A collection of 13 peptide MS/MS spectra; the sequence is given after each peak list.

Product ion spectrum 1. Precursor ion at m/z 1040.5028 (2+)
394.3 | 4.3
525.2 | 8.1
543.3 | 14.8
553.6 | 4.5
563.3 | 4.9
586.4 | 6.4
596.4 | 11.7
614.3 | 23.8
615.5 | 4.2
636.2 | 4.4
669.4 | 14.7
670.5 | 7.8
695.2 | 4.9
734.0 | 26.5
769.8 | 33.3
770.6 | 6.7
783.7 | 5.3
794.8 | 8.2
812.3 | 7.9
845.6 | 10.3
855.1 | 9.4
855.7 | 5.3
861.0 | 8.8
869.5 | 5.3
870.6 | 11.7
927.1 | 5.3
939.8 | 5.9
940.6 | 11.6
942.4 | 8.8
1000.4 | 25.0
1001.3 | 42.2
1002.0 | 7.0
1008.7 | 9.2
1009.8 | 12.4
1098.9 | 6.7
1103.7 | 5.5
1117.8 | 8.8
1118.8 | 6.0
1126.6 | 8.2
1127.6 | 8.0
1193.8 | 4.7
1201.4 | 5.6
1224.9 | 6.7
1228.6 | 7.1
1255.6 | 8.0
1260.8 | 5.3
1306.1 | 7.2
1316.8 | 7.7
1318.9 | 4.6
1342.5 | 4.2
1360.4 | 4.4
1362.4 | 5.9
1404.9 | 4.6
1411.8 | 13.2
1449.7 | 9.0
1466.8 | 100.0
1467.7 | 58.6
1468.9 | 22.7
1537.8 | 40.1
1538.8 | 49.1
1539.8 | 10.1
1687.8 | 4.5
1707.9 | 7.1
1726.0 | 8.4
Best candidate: DSGIGIAPDQQESIFEAFR (very likely)
Peak identities: 1466.8 y12, 1467.7 y12 isotope, 1537.8 y13, 769.8 y13 2+, 734.0 y12 2+, 614.3 b7, 543.3 b6, 669.4 y5, 1411.8 b14, 596.4 b7-H2O, 845.6 y15-H2O 2+, 1449.7 y12-NH3, 1126.6 y9, 525.2 b6-H2O, 670.5 y5 isotope, 1707.9 y15, 586.4 a7, 869.5 y7, 1687.8 b16, 615.5 b7 isotope

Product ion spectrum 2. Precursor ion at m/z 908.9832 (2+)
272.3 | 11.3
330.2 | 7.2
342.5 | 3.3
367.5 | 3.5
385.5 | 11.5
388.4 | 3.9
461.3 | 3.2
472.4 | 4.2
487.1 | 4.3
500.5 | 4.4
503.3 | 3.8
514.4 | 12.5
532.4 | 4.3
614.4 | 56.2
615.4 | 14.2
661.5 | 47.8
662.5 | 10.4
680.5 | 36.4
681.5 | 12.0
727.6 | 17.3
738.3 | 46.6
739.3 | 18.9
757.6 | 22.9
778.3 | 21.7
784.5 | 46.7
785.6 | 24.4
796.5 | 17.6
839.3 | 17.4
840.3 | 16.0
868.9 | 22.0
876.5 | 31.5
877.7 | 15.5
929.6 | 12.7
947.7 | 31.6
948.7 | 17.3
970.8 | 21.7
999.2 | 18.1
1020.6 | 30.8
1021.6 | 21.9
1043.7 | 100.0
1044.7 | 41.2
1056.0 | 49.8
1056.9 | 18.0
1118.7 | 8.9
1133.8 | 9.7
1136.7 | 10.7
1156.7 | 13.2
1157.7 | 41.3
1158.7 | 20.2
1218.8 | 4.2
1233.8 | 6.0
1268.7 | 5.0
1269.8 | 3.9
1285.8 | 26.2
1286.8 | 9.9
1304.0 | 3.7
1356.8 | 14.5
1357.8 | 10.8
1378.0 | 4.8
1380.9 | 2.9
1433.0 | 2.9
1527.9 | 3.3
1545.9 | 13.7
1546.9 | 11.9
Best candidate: FTVLAQNPEGIFDIPR (near certain)
Peak identities: 1043.7 y9, 1157.7 y10, 1044.7 y9 isotope, 1285.8 y11, 757.6 b7-NH3, 1158.7 y10 isotope, 1356.8 y12, 1545.9 b14, 929.6 y8-NH3, 514.4 b5-H2O, 1546.9 b14 isotope, 385.5 y3, 272.3 y2, 1357.8 y12 isotope, 1286.8 y11 isotope, 330.2 b3-H2O, 1268.7 y11-NH3, 500.5 y4, 532.4 b5, 1269.8 y11-NH3 isotope, 367.5 y3-H2O, 1527.9 b14-H2O, 461.3 b4, 1433.0 b13

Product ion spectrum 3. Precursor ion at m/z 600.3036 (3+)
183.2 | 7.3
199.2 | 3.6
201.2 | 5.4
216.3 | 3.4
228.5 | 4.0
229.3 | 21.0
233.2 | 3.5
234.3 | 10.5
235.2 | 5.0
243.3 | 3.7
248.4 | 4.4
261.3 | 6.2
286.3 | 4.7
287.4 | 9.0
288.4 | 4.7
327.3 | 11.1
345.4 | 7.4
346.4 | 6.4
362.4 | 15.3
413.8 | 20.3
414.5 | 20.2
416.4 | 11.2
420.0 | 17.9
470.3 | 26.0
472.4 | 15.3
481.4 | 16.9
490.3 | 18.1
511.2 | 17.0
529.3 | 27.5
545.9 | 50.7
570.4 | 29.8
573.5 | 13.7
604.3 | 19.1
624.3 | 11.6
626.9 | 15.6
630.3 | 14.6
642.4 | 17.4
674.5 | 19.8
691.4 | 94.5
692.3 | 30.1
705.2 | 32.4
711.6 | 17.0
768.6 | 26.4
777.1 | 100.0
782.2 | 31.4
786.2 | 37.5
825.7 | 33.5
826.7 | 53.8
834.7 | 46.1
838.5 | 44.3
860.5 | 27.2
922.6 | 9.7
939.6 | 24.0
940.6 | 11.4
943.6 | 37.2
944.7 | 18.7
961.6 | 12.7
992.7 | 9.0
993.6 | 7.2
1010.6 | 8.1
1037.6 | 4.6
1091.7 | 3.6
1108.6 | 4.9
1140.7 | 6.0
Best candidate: IDGSGVLFATFSNQQSK (near certain)
Peak identities: 777.1 y15-H2O 2+, 691.4 y6, 826.7 b16 2+, 545.9 b11-H2O 2+, 834.7 y16-H2O 2+, 838.5 y7, 786.2 y15 2+, 943.6 b10-H2O, 692.3 y6 isotope, 570.4 y10-H2O 2+, 529.3 b6, 860.5 b9, 470.3 y8 2+, 939.6 y8, 229.3 b2, 674.5 y6-NH3, 604.3 y5, 944.7 b10-H2O isotope, 490.3 y4, 420.0 y7 2+, 642.4 b7, 511.2 b6-H2O, 481.4 b10 2+, 626.9 y11-H2O 2+, 362.4 y3, 472.4 b10-H2O 2+ or y4-H2O, 961.6 b10, 624.3 b7-H2O, 940.6 y8 isotope, 234.3 y2, 1010.6 y9, 1140.7 y10-NH3, 201.2 a2, 1108.6 b11, 286.3 b3, 216.3 y2-H2O

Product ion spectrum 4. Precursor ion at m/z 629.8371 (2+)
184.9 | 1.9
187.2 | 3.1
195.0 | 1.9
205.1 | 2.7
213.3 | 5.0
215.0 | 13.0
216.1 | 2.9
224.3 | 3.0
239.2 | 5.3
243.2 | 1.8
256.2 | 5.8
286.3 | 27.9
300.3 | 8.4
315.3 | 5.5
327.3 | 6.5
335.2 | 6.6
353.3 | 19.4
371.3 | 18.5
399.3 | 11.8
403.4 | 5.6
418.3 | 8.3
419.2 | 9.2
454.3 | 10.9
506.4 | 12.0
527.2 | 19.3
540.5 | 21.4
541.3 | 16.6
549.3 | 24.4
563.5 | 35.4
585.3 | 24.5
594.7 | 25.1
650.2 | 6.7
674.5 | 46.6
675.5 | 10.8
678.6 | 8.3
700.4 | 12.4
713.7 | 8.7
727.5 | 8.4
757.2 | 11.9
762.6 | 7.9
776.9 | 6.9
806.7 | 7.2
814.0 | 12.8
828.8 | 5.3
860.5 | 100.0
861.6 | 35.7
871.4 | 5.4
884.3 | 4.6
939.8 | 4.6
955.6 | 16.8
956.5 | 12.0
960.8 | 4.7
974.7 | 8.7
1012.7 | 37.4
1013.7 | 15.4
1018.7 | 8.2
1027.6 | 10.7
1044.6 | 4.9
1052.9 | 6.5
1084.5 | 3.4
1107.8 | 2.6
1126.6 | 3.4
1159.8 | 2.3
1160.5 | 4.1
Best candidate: VDAIWKELGID (near certain)
Peak identities: 860.5 y7, 674.5 y6, 1012.7 b9, 861.6 y7 isotope, 563.5 b10 2+, 286.3 b3, 585.3 b5, 371.3 a4, 955.6 b8, 1013.7 b9 isotope, 956.5 b8 isotope, 399.3 b4, 675.5 y6 isotope, 1027.6 y9-NH3, 1044.6 y9, 187.2 a2, 1107.8 b10-H2O, 1159.8 y10

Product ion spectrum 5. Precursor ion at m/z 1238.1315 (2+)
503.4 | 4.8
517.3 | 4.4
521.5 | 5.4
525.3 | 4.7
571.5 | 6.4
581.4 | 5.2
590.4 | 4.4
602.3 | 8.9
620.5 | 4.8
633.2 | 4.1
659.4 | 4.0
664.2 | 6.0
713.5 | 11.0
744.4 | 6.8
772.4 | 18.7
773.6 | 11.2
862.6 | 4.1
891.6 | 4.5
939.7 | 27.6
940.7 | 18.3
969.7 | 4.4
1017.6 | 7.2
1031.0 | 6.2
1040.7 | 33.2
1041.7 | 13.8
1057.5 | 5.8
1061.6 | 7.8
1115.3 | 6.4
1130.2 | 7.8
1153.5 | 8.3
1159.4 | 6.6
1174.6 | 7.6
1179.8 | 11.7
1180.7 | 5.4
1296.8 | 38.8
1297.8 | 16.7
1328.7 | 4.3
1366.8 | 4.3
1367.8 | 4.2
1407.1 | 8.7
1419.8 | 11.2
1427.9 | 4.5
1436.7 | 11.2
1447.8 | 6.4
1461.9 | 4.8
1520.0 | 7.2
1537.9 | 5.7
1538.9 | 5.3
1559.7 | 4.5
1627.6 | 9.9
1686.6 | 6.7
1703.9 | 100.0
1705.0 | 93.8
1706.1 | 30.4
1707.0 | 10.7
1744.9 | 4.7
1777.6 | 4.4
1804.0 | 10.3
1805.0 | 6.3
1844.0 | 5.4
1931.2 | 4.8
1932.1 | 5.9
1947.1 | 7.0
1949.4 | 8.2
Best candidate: GLPFEEVPFYAGQTPEALAVSPR (very likely)
Peak identities: 1703.9 y16, 1705.0 y16 isotope, 1296.8 y13, 1040.7 y10, 939.7 y9, 772.4 b7, 940.7 y9 isotope, 1297.8 y13 isotope, 1041.7 y10 isotope, 1179.8 b10, 773.6 b7 isotope, 713.5 y7, 1153.5 y21 2+, 1947.1 b18, 744.4 a7, 1031.0 y19 2+, 1180.7 b10 isotope, 1744.9 b16-H2O

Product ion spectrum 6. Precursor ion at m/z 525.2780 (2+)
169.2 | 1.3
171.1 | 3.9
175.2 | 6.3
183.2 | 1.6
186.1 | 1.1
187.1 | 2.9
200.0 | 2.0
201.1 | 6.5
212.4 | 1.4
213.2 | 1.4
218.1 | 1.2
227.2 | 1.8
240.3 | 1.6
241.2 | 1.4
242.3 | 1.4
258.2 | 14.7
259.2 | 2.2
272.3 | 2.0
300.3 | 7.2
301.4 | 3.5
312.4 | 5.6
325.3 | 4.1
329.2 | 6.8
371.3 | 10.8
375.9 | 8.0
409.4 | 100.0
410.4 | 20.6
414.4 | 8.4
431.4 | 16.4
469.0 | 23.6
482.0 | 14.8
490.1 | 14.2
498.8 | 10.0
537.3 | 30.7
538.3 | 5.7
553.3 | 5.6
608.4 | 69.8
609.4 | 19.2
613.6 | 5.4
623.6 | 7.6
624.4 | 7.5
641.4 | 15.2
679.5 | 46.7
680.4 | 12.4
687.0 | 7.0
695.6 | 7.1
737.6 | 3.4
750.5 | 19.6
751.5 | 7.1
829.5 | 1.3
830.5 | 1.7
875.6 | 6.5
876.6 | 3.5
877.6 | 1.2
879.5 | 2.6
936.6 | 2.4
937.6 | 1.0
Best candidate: LGEAAAQPHR (near certain)
Peak identities: 409.4 y3, 608.4 y5, 679.5 y6, 537.3 y4, 469.0 y9 2+, 410.4 y3 isotope, 750.5 y7, 609.4 y5 isotope, 431.4 y8-H2O 2+, 641.4 b7, 680.4 y6 isotope, 371.3 b4, 375.9 y7 2+, 300.3 b3, 751.5 y7 isotope, 875.6 b9, 175.2 y1, 538.3 y4 isotope, 312.4 y2, 171.1 b2, 876.6 b9 isotope, 879.5 y8, 936.6 y9, 272.3 a3, 937.6 y9 isotope

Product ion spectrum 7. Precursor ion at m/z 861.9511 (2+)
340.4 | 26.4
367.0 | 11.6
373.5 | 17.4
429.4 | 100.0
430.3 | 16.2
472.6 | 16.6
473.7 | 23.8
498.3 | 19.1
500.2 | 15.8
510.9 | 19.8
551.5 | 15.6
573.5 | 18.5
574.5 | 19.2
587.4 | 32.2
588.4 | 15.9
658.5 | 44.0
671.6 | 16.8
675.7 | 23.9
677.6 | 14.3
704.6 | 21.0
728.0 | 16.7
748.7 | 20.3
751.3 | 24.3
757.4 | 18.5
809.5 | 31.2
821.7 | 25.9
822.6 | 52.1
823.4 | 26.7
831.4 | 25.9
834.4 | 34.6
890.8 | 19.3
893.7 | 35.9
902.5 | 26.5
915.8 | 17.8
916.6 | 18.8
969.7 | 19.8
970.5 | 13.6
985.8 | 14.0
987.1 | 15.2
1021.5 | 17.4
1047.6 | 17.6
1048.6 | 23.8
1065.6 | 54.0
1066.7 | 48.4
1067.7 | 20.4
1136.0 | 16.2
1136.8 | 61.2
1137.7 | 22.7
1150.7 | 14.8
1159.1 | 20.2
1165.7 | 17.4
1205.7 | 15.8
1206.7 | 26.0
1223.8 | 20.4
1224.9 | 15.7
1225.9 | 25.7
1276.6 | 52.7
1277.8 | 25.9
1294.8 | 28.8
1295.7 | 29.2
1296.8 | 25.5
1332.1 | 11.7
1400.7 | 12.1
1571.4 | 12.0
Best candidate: FTVLLEQAYASAPELA (very likely)
Peak identities: 429.4 y4, 1136.8 b10, 1065.6 b9, 1276.6 b12-H2O, 658.5 y7, 587.4 y6, 1295.7 b12 isotope, 1294.8 b12, 902.5 b8, 1206.7 b11-NH3, 821.7 y8, 831.4 b7, 675.7 a6, 1048.6 b9-NH3, 1137.7 b10 isotope, 1223.8 b11, 574.5 b5, 1047.6 b9-H2O, 430.3 y4 isotope, 588.4 y6 isotope, 1205.7 b11-H2O, 500.2 y5, 1224.9 b11 isotope

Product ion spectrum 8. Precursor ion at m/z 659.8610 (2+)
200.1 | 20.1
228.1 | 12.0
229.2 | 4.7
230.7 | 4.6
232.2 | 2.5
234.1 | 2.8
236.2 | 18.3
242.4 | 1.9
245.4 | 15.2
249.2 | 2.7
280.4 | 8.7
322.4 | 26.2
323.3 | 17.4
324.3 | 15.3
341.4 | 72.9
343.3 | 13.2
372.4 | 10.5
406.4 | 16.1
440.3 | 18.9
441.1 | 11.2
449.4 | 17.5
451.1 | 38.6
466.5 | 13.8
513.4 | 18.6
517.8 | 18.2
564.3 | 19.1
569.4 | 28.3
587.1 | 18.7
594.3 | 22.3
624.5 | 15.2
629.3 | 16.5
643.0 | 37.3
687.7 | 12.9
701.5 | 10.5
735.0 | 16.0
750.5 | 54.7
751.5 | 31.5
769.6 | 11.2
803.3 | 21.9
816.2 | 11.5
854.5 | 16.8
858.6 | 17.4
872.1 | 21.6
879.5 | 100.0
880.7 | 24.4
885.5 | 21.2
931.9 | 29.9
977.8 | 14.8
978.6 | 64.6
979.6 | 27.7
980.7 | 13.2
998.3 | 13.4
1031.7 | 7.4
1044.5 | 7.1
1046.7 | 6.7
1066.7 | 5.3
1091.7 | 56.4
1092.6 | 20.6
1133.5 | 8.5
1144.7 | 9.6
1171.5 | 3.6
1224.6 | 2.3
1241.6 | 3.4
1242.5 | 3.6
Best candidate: NLLVEWLEFR (near certain)
Peak identities: 879.5 y6, 341.4 b3, 978.6 y7, 1091.7 y8, 750.5 y5, 451.1 y3, 751.5 y5 isotope, 569.4 b5, 322.4 y2, 880.7 y6 isotope, 1092.6 y8 isotope, 200.1 a2, 564.3 y4, 440.3 b4, 228.1 b2, 1144.7 b9

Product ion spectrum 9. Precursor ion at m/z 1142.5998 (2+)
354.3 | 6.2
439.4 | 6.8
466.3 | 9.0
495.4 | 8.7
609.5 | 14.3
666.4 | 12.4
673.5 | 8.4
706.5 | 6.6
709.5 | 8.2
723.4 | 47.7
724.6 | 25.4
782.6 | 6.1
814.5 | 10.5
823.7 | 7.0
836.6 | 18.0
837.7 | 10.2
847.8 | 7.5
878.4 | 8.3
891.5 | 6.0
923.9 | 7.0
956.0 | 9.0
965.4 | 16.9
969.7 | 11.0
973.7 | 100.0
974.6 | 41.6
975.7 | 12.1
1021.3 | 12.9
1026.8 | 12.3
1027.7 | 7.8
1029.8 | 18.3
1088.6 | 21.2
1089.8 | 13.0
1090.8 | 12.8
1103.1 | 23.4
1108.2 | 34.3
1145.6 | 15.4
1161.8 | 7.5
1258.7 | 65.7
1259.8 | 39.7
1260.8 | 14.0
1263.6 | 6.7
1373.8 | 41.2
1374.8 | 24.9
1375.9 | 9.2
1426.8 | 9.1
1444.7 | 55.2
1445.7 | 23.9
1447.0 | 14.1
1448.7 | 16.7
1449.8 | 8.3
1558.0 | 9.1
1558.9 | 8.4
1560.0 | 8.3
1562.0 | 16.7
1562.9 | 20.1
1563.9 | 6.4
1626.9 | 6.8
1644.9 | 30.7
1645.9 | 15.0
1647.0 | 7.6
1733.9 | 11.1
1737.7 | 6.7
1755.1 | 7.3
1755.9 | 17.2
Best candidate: LLEGVQSLADLGDHLGGGLYTR (near certain)
Peak identities: 973.7 y9, 1258.7 y12, 1444.7 y14, 723.4 y7, 974.6 y9 isotope, 1373.8 y13, 1259.8 y12 isotope, 1644.9 y16, 724.6 y7 isotope, 1374.8 y13 isotope, 1445.7 y14 isotope, 1088.6 y10, 1562.9 b15 isotope, 1029.8 y20 2+, 836.6 y8, 1755.9 y17-NH3, 965.4 y19 2+, 1448.7 b14, 1562.0 b15, 1145.6 y11, 1645.9 y16 isotope, 609.5 y5, 1089.8 y10 isotope, 666.4 y6, 1026.8 b10, 837.7 y8 isotope, 1558.0 y15, 1426.8 y14-H2O, 1558.9 y15 isotope, 1449.8 b14 isotope, 709.5 b7-H2O, 1027.7 b10 isotope, 1755.1 y17-H2O, 823.7 b8-NH3, 1626.9 y16-H2O, 439.4 y3, 706.5 y7-NH3

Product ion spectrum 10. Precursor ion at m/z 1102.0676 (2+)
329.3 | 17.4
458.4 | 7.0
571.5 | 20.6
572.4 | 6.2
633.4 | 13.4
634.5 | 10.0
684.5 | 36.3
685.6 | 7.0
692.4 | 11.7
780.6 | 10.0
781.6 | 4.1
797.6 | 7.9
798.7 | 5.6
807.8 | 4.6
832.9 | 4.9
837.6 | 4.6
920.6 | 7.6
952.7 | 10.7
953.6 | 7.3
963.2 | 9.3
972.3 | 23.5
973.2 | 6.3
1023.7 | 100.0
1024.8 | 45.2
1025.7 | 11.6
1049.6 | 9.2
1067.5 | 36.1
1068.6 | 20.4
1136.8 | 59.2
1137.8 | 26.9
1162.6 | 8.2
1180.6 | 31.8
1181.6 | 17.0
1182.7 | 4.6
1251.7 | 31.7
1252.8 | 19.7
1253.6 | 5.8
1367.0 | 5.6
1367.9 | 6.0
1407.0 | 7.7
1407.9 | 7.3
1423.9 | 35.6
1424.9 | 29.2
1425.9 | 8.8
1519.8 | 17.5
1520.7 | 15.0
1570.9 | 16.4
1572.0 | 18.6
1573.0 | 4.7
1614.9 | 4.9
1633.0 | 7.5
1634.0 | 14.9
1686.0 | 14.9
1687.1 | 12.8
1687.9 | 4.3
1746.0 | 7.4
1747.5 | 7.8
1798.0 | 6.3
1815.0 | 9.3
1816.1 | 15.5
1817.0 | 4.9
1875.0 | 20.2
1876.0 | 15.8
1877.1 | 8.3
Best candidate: FLKEDFGDDLPEIILEPGR (near certain)
Peak identities: 1023.7 y9, 1136.8 y10, 1024.8 y9 isotope, 684.5 y6, 1067.5 b9, 1423.9 y13, 1180.6 b10, 1251.7 y11, 1424.9 y13 isotope, 1137.8 y10 isotope, 972.3 y17 2+, 571.5 y5, 1068.6 b9 isotope, 1875.0 b16, 1252.8 y11 isotope, 1572.0 y14 isotope, 1519.8 b13, 329.3 y3, 1181.6 b10 isotope, 1570.9 y14, 1876.0 b16 isotope, 1520.7 b13 isotope, 1686.0 y15, 633.4 b5, 1687.1 y15 isotope, 952.7 b8, 780.6 b6 or y7-NH3, 1815.0 y16, 963.2 y17-H2O 2+, 1049.6 b9-H2O, 1162.6 b10-H2O, 797.6 y7, 1633.0 b14, 1746.0 b15, 953.6 b8 isotope, 685.6 y6 isotope, 458.4 y4, 1798.0 y16-NH3, 572.4 y5 isotope, 1367.9 y12 isotope, 1367.0 y12, 1614.9 b14-H2O, 837.6 b7

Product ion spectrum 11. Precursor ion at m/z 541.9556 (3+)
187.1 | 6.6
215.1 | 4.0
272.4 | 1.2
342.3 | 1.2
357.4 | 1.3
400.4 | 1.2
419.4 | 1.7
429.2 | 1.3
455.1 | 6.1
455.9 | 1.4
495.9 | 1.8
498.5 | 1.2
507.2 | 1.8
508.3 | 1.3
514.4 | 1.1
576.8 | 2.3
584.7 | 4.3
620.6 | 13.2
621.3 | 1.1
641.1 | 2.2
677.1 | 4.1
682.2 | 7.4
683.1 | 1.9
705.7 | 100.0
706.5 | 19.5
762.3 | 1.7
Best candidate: TLGLSSIDRDLMFR (very likely)
Peak identities: 705.7 y12 2+, 620.6 y10 2+, 187.1 a2, 677.1 y11 2+, 215.1 b2, 576.8 y9 2+

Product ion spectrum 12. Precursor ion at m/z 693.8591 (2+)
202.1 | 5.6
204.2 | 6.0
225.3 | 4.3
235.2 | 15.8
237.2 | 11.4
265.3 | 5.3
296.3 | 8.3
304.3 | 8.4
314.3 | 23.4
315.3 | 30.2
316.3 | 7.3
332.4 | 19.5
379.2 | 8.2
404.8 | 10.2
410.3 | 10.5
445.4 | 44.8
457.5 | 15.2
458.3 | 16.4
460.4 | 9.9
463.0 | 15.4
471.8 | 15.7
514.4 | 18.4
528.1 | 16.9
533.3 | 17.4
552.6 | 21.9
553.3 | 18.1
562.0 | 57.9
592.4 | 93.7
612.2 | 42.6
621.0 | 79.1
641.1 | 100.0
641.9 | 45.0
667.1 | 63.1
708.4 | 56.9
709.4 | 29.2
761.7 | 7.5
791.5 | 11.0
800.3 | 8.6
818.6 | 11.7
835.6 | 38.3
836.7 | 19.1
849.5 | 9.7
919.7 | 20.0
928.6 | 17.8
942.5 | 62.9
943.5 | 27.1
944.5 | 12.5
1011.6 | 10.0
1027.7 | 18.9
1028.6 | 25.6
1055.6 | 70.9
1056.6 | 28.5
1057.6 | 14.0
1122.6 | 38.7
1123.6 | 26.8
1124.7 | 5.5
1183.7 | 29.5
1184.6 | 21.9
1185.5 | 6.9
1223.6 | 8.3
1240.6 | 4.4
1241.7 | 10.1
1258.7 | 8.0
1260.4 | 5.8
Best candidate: YTGTERPHLQGK (near certain)
Peak identities: 592.4 b10 2+, 621.0 b11 2+, 1055.6 b9, 942.5 b8, 562.0 y10 2+, 708.4 b6, 445.4 y4, 1122.6 y10, 835.6 y7, 1183.7 b10, 709.4 b6 isotope, 1056.6 b9 isotope, 943.5 b8 isotope, 1123.6 y10 isotope, 314.3 y3-H2O, 1184.6 b10 isotope, 332.4 y3, 836.7 y7 isotope, 533.3 y9 2+, 471.8 b8 2+, 818.6 y7-NH3, 237.2 a2, 304.3 b3-H2O, 1223.6 y11 or b11-NH3, 204.2 y2, 265.3 b2, 1240.6 b11

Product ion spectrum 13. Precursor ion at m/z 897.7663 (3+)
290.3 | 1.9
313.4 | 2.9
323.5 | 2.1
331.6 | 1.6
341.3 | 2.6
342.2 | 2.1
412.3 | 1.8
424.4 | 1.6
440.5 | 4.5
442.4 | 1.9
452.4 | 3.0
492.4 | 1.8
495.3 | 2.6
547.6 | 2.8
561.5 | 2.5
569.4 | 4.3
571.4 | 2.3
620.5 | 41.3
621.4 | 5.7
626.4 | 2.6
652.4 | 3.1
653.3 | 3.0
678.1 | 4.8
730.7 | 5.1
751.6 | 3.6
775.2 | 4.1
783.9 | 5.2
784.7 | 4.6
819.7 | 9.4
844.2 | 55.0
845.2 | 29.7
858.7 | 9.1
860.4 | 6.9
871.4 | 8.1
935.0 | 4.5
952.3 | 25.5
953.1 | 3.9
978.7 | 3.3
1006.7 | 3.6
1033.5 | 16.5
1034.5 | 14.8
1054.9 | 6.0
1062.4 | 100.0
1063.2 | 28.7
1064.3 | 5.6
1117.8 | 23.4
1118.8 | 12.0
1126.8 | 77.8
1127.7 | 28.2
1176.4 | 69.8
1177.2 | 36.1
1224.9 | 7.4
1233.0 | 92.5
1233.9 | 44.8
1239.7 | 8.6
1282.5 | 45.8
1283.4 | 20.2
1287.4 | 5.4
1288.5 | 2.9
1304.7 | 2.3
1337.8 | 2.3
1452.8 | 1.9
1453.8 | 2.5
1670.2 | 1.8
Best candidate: KVIVEGYTDSTGSDSYNQSLSERR (near certain)
Peak identities: 1062.4 y19 2+, 1233.0 y22 2+, 1126.8 y20 2+, 1176.4 y21 2+, 844.2 y15 2+, 1282.5 y23 2+, 620.5 y10 2+, 952.3 y17 2+, 1117.8 y20-H2O 2+ or y20-NH3 2+, 1033.5 y18 2+, 1239.7 y10, 678.1 y11 2+, 440.5 b4, 569.4 b5, 751.6 y20 3+, 626.4 b6, 341.3 b3, 495.3 y8 2+, 1337.8 b13, 1452.8 b14

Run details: The peptides result from digestion with trypsin. Mass spectrometer used: LTQ Orbitrap Velos. Fragment tolerance: 0.5 m/z.